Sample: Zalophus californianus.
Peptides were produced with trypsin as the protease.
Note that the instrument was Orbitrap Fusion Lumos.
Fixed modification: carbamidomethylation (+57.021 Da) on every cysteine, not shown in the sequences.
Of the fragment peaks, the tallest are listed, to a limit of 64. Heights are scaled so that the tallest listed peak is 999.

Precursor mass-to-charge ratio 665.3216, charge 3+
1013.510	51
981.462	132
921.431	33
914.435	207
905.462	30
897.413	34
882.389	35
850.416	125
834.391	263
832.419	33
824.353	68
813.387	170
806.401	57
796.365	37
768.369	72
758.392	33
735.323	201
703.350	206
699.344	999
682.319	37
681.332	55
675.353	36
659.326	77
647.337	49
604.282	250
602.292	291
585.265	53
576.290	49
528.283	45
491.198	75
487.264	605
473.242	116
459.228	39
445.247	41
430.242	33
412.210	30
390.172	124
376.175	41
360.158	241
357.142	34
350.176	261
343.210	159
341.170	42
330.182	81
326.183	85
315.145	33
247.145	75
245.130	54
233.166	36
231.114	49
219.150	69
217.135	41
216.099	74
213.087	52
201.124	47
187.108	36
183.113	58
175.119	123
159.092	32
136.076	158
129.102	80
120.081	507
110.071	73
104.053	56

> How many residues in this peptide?
18 residues long.

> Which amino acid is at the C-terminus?
R (arginine).

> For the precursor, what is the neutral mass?
1992.943 Da, calculated as (m/z − 1.00728) × 3.

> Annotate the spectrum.
104.053 = Imm-M | 120.081 = Imm-F | 175.119 = y1 | 183.113 = int. VT-18 | 201.124 = int. VT | 213.087 = int. PD | 216.099 = int. TN | 217.135 = int. PF-28 | 219.150 = int. VF-28 | 245.130 = int. PF | 247.145 = int. VF | 326.183 = y3-17 | 341.170 = y7-18^2 | 343.210 = y3 | 350.176 = y7^2 | 357.142 = int. PDGS | 360.158 = int. PFD | 430.242 = y4 | 459.228 = int. DLMV | 473.242 = int. PFDL | 487.264 = y5 | 491.198 = b4 | 576.290 = a5 | 585.265 = y6-17 | 602.292 = y6 | 604.282 = b5 | 659.326 = prec-18^3 | 681.332 = y7-18 | 682.319 = y7-17 | 699.344 = y7 | 703.350 = int. PFDLMV | 735.323 = b6 | 796.365 = y8-17 | 806.401 = a7 | 813.387 = y8 | 834.391 = b7 | 897.413 = y9-17 | 914.435 = y9 | 981.462 = b8 | 1013.510 = y10

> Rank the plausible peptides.
MPFDLMVFVTNPDGSPAR
Estimated confidence: confident
Alternatives: nothing close

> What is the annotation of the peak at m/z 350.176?
It is y7^2 at m/z 350.176: the last 7 residues (PDGSPAR), charge 2+.

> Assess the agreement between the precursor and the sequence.
Since the calculated m/z is 665.3219, the error works out to -0.4 ppm.